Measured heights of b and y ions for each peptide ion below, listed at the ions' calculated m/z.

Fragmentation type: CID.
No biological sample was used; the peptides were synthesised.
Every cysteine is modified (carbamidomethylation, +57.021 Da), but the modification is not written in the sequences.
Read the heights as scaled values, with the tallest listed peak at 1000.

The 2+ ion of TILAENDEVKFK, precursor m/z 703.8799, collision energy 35
[215.14,52] b2
[294.18,91] y2
[328.22,70] b3
[383.21,35] y6(2+)
[399.26,53] b4
[422.28,84] y3
[440.23,44] y7(2+)
[504.75,46] y8(2+)
[521.34,79] y4
[528.30,49] b5
[540.27,89] y9(2+)
[557.29,69] b10(2+)
[596.81,1000] y10(2+)
[630.83,15] b11(2+)
[642.35,43] b6
[650.39,201] y5
[653.36,45] y11(2+)
[757.37,31] b7
[765.41,46] y6
[879.46,248] y7
[886.42,23] b8
[985.48,56] b9
[1008.50,241] y8
[1079.54,427] y9
[1113.58,31] b10
[1192.62,329] y10
[1260.65,82] b11
[1305.70,2] y11

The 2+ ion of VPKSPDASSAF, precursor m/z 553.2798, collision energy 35
[166.09,68] y1
[197.13,27] b2
[237.12,91] y2
[255.16,1] b5(2+)
[324.16,27] y3
[325.22,68] b3
[348.19,4] b7(2+)
[391.71,25] b8(2+)
[411.19,31] y4
[412.26,109] b4
[435.22,58] b9(2+)
[455.22,12] y9(2+)
[470.74,402] b10(2+)
[482.22,23] y5
[503.75,1000] y10(2+)
[509.31,6] b5
[597.25,9] y6
[624.34,62] b6
[694.30,57] y7
[695.37,116] b7
[781.34,111] y8
[782.40,131] b8
[869.44,127] b9
[909.43,107] y9
[940.47,178] b10
[1006.48,61] y10

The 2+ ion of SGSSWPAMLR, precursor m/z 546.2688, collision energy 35
[175.12,19] y1
[232.09,24] b3
[288.20,71] y2
[294.17,6] y5(2+)
[319.12,31] b4
[387.21,35] y6(2+)
[419.24,20] y3
[474.24,49] y8(2+)
[490.28,39] y4
[505.20,331] b5
[587.33,1000] y5
[602.26,13] b6
[673.29,13] b7
[773.41,184] y6
[804.33,41] b8
[860.44,76] y7
[917.42,25] b9
[947.48,13] y8

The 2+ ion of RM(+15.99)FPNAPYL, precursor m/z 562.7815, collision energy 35
[274.64,6] b4(2+)
[295.17,29] y2
[304.14,23] b2
[367.18,43] b6(2+)
[392.22,829] y3
[415.70,162] b7(2+)
[451.21,123] b3
[463.26,65] y4
[497.23,396] b8(2+)
[548.26,9] b4
[577.30,4] y5
[662.31,70] b5
[674.35,98] y6
[733.35,1000] b6
[821.42,19] y7
[830.40,10] b7
[968.45,1] y8
[993.46,63] b8

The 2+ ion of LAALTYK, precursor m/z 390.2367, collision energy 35
[147.11,5] y1
[185.13,306] b2
[256.17,43] b3
[298.18,7] y5(2+)
[310.18,12] y2
[333.69,2] y6(2+)
[369.25,24] b4
[411.22,55] y3
[470.30,7] b5
[524.31,85] y4
[595.34,1000] y5
[633.36,5] b6
[666.38,200] y6

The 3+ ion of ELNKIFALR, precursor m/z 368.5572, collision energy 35
[144.61,5] y2(2+)
[175.12,31] y1
[180.12,76] y3(2+)
[243.13,14] b2
[243.14,14] b4(2+)
[253.66,417] y4(2+)
[288.20,203] y2
[299.68,5] b5(2+)
[310.20,64] y5(2+)
[357.18,591] b3
[359.24,1000] y3
[373.22,4] b6(2+)
[374.25,45] y6(2+)
[408.73,6] b7(2+)
[431.27,111] y7(2+)
[465.28,1] b8(2+)
[485.27,4] b4
[506.31,578] y4
[598.36,5] b5
[619.39,5] y5
[745.42,1] b6

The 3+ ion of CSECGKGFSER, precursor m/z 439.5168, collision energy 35
[152.58,2] y2(2+)
[175.12,222] y1
[196.10,28] y3(2+)
[248.07,116] b2
[269.63,27] y4(2+)
[298.15,38] y5(2+)
[304.16,43] y2
[361.63,92] b6(2+)
[362.19,118] y6(2+)
[377.11,120] b3
[390.70,338] y7(2+)
[391.19,562] y3
[463.68,40] b8(2+)
[470.72,602] y8(2+)
[507.19,36] b9(2+)
[535.24,1000] y9(2+)
[537.14,125] b4
[538.26,166] y4
[571.72,107] b10(2+)
[578.76,966] y10(2+)
[594.16,89] b5
[595.28,623] y5
[722.26,37] b6
[723.38,28] y6
[779.28,7] b7
[780.40,12] y7
[926.35,8] b8
[940.43,3] y8
[1013.38,1] b9

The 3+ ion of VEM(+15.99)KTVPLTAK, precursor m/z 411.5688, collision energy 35
[147.11,14] y1
[160.10,1] y3(2+)
[218.15,5] y2
[229.12,71] b2
[252.63,9] b4(2+)
[265.17,864] y5(2+)
[303.15,25] b5(2+)
[314.71,15] y6(2+)
[319.20,86] y3
[352.69,460] b6(2+)
[365.23,16] y7(2+)
[376.15,22] b3
[401.21,27] b7(2+)
[429.28,9] y8(2+)
[432.28,68] y4
[457.75,15] b8(2+)
[502.79,377] y9(2+)
[504.25,77] b4
[508.28,5] b9(2+)
[529.33,1000] y5
[543.80,6] b10(2+)
[567.32,206] y10(2+)
[605.30,53] b5
[628.40,24] y6
[704.36,227] b6
[729.45,8] y7
[857.55,1] y8

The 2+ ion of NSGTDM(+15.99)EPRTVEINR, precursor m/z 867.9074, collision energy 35
[259.10,7] b3
[289.16,26] y2
[360.15,19] b4
[402.25,218] y3
[444.26,13] y7(2+)
[475.18,17] b5
[492.78,354] y8(2+)
[502.71,18] b9(2+)
[531.29,102] y4
[553.23,32] b10(2+)
[557.30,48] y9(2+)
[622.21,40] b6
[630.82,1000] y10(2+)
[667.29,41] b12(2+)
[688.34,35] y11(2+)
[723.83,23] b13(2+)
[731.40,70] y6
[738.86,43] y12(2+)
[751.26,116] b7
[767.37,154] y13(2+)
[810.89,58] y14(2+)
[848.31,9] b8
[887.51,9] y7
[984.56,349] y8
[1004.41,14] b9
[1105.46,3] b10
[1113.60,31] y9
[1204.53,28] b11
[1333.57,149] b12
[1375.66,3] y11
[1446.65,29] b13
[1560.70,81] b14

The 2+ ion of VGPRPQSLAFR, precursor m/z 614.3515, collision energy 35
[175.12,81] y1
[254.15,51] b3
[254.16,51] b5(2+)
[297.17,8] y5(2+)
[318.18,3] b6(2+)
[322.19,28] y2
[361.20,11] y6(2+)
[393.22,71] y3
[409.73,67] y7(2+)
[410.25,202] b4
[418.24,50] b8(2+)
[453.76,56] b9(2+)
[506.31,58] y4
[507.30,72] b5
[527.30,46] b10(2+)
[536.31,124] y9(2+)
[564.82,74] y10(2+)
[593.34,180] y5
[635.36,52] b6
[721.40,40] y6
[722.39,64] b7
[818.45,1000] y7
[835.48,167] b8
[906.52,409] b9
[974.55,195] y8
[1053.58,295] b10
[1071.61,95] y9

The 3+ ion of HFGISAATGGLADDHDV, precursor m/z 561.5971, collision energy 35
[228.12,23] b4(2+)
[233.11,29] y2
[243.10,4] y4(2+)
[285.13,27] b2
[307.16,8] b6(2+)
[336.14,21] y6(2+)
[342.68,100] b7(2+)
[370.17,62] y3
[392.68,60] y7(2+)
[393.20,204] b8(2+)
[421.19,126] y8(2+)
[421.71,126] b9(2+)
[449.70,102] y9(2+)
[450.22,215] b10(2+)
[455.24,55] b4
[485.20,195] y4
[500.22,164] y10(2+)
[506.76,756] b11(2+)
[535.74,98] y11(2+)
[542.27,835] b5
[542.28,835] b12(2+)
[571.26,17] y12(2+)
[600.23,874] y5
[613.31,99] b6
[614.78,48] y13(2+)
[657.31,70] b14(2+)
[671.26,1000] y6
[671.32,1000] y14(2+)
[684.35,147] b7
[725.84,308] b15(2+)
[773.36,19] y16(2+)
[783.35,488] b16(2+)
[784.35,255] y7
[785.39,140] b8
[841.37,204] y8
[842.42,111] b9
[898.39,107] y9
[899.44,210] b10
[999.44,25] y10
[1012.52,10] b11
[1070.47,2] y11
[1141.51,3] y12

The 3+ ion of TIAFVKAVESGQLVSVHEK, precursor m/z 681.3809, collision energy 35
[207.11,6] y3(2+)
[215.14,154] b2
[276.16,65] y2
[286.18,117] b3
[300.16,40] y5(2+)
[349.70,53] y6(2+)
[366.23,26] b7(2+)
[406.24,117] y7(2+)
[413.21,209] y3
[433.24,68] b4
[470.27,85] y8(2+)
[480.28,28] b9(2+)
[498.78,106] y9(2+)
[512.28,214] y4
[532.31,90] b5
[542.29,259] y10(2+)
[552.31,233] b11(2+)
[599.31,984] y5
[606.81,225] y11(2+)
[616.34,418] b12(2+)
[656.35,110] y12(2+)
[660.41,163] b6
[672.88,458] b13(2+)
[691.87,73] y13(2+)
[698.38,1000] y6
[722.41,76] b14(2+)
[731.45,66] b7
[755.91,342] y14(2+)
[765.93,151] b15(2+)
[805.45,398] y15(2+)
[811.47,521] y7
[815.46,38] b16(2+)
[830.51,301] b8
[939.53,125] y8
[948.51,248] b18(2+)
[959.56,202] b9
[971.04,19] y18(2+)
[996.55,89] y9
[1046.59,63] b10
[1083.58,76] y10
[1103.61,97] b11
[1212.62,38] y11
[1231.67,184] b12
[1311.69,17] y12
[1344.75,40] b13
[1382.73,16] y13
[1443.82,4] b14
[1510.82,1] y14
[1530.85,2] b15
[1629.92,3] b16

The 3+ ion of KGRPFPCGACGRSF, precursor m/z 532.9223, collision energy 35
[166.09,104] y1
[186.12,3] b2
[205.11,5] y3(2+)
[220.14,1] b4(2+)
[253.12,49] y2
[293.68,13] b5(2+)
[313.64,103] y5(2+)
[342.20,99] b6(2+)
[342.22,99] b3
[409.22,30] y3
[422.22,164] b7(2+)
[439.28,23] b4
[450.73,57] b8(2+)
[466.24,203] y4
[486.25,162] b9(2+)
[506.21,406] y9(2+)
[566.26,41] b10(2+)
[579.74,21] y10(2+)
[586.35,101] b5
[626.27,351] y5
[628.27,120] y11(2+)
[672.82,141] b12(2+)
[683.40,23] b6
[697.31,128] y6
[716.34,1000] b13(2+)
[734.83,801] y13(2+)
[754.33,286] y7
[843.43,9] b7
[900.45,22] b8
[914.36,70] y8
[971.49,14] b9
[1011.41,27] y9
[1255.53,2] y11